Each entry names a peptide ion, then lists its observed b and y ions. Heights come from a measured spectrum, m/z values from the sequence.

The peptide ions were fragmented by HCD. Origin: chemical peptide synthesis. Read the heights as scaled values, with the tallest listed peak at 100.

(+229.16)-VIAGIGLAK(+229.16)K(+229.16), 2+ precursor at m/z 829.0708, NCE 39
329.2386 100 b1
376.2757 42 y1
442.3227 48 b2
513.3598 23 b3
570.3813 39 b4
641.4366 2 b9^2
683.4653 12 b5
733.5336 13 y2
740.4868 19 b6
804.5707 15 y3
853.5709 9 b7
917.6548 5 y4
924.6080 5 b8
974.6763 18 y5
1087.7604 3 y6
1144.7819 10 y7
1215.8190 13 y8
1328.9030 9 y9

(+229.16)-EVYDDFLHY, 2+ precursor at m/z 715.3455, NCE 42
319.1401 20 y2
359.2128 27 b1
458.2812 22 b2
621.3445 9 b3
736.3715 22 b4
851.3984 100 b5
998.4669 16 b6
1111.5509 2 b7

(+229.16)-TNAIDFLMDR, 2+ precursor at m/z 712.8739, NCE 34
175.1190 100 y1
290.1459 5 y2
331.2179 16 b1
421.1864 5 y3
445.2608 11 b2
516.2979 20 b3
534.2704 4 y4
629.3820 14 b4
681.3389 84 y5
744.4089 94 b5
796.3658 7 y6
891.4774 22 b6
909.4499 5 y7
980.4870 5 y8
1004.5614 13 b7
1094.5299 8 y9
1135.6019 4 b8
1250.6288 19 b9

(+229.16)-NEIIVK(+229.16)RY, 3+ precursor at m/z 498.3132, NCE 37
182.0812 5 y1
338.1823 6 y2
344.2131 16 b1
454.3000 4 y5^2
473.2557 100 b2
510.8420 19 y6^2
575.3633 10 y7^2
578.3787 30 b6^2
586.3398 80 b3
699.4238 38 b4
794.5086 6 y4
798.4922 11 b5
907.5927 9 y5

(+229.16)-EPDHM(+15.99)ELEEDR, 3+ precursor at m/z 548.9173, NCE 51
175.1190 49 y1
290.1459 22 y2
354.6794 20 b4^2
359.2128 59 b1
419.1885 10 y3
428.1971 1 b5^2
456.2656 8 b2
548.2311 7 y4
571.2925 100 b3
661.3151 9 y5
708.3514 3 b4
790.3577 6 y6

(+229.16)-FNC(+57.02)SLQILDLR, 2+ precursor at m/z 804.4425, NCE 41
175.1190 29 y1
288.2030 100 y2
377.2386 9 b1
403.2299 3 y3
491.2816 7 b2
516.3140 2 y4
629.3981 2 y5
651.3122 7 b3
738.3442 15 b4
757.4567 1 y6
851.4283 12 b5
870.5407 1 y7
957.5728 2 y8
979.4869 16 b6
1092.5709 3 b7
1117.6034 2 y9
1231.6464 3 y10
1320.6819 3 b9

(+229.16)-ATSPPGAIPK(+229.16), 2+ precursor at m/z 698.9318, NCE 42
301.2073 23 b1
376.2757 11 y1
402.2550 25 b2
406.2656 1 y6^2
454.7920 8 y7^2
473.3285 100 y2
489.2870 31 b3
586.4125 5 y3
657.4497 1 y4
714.4711 3 y5
740.4140 5 b6
811.4511 12 b7
908.5767 7 y7
924.5352 5 b8

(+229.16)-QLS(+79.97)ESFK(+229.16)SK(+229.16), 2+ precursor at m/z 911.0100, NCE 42
358.2288 100 b1
376.2757 37 y1
463.3078 24 y2
471.3128 26 b2
820.5657 22 y3
967.6341 11 y4
1054.6661 14 y5
1183.7087 8 y6

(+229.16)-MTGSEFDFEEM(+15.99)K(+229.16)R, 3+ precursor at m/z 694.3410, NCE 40
175.1190 71 y1
266.6920 25 y2^2
361.2107 63 b1
462.2584 29 b2
519.2798 28 b3
532.3768 7 y2
606.3119 43 b4
735.3544 86 b5
738.3555 2 y9^2
882.4229 16 b6
997.4498 100 b7
1144.5182 11 b8
1273.5608 11 b9
1402.6034 3 b10

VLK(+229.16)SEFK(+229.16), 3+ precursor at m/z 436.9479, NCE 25
213.1598 18 b2
262.1757 5 y2^2
285.7125 16 b3^2
329.2285 5 b4^2
370.2130 2 y4^2
376.2757 52 y1
393.7498 5 b5^2
523.3442 100 y2
548.8420 100 y5^2
570.4177 18 b3
605.3840 18 y6^2
652.3867 14 y3
657.4497 2 b4
739.4188 20 y4
786.4922 5 b5

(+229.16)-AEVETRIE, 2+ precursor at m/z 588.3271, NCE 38
148.0604 9 y1
261.1445 14 y2
301.2073 15 b1
417.2456 5 y3
430.2499 33 b2
458.2585 100 b6^2
514.8005 10 b7^2
518.2933 85 y4
529.3184 37 b3
647.3359 5 y5
658.3609 93 b4
746.4043 19 y6
759.4086 20 b5
875.4469 19 y7

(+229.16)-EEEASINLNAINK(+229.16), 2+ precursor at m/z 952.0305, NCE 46
359.2128 80 b1
376.2757 65 y1
488.2554 74 b2
490.3187 48 y2
603.4027 13 y3
617.2980 100 b3
674.4398 10 y4
688.3351 66 b4
775.3671 80 b5
788.4828 5 y5
888.4512 14 b6
1002.4941 24 b7